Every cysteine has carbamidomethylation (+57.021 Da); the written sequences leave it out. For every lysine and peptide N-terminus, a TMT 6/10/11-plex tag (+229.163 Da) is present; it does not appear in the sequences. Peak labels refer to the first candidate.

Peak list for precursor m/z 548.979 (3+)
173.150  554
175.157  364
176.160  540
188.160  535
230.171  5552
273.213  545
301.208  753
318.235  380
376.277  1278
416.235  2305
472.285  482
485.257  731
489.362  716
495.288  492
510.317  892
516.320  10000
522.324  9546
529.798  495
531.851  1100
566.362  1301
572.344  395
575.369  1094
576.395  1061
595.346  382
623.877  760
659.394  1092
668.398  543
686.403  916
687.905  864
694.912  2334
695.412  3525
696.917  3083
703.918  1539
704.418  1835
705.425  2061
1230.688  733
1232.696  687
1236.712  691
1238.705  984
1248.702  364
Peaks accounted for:
230.171,cleaved tag
273.213,a1
301.208,b1
376.277,y1
416.235,b2
485.257,b3-98
489.362,y2
516.320,prec-98^3
529.798,b6-98^2
531.851,y5^2
566.362,y6-98^2
576.395,y3
623.877,y7-98^2
ID: ADS(+79.97)KESLK, firm, 99%
Molecular formula: C60[13C]12H125N13[15N]3O24P | Share of listed intensity explained: 42% | Bond coverage: 6 of 7

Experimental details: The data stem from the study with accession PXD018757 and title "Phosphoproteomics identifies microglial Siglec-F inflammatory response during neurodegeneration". The sample was taken from Mus musculus. Sample conditions: method: TMT labelled, phosphopeptide enrichment, LC-MS/MS. Protease for the digest: trypsin. For these spectra the fragmentation method was HCD.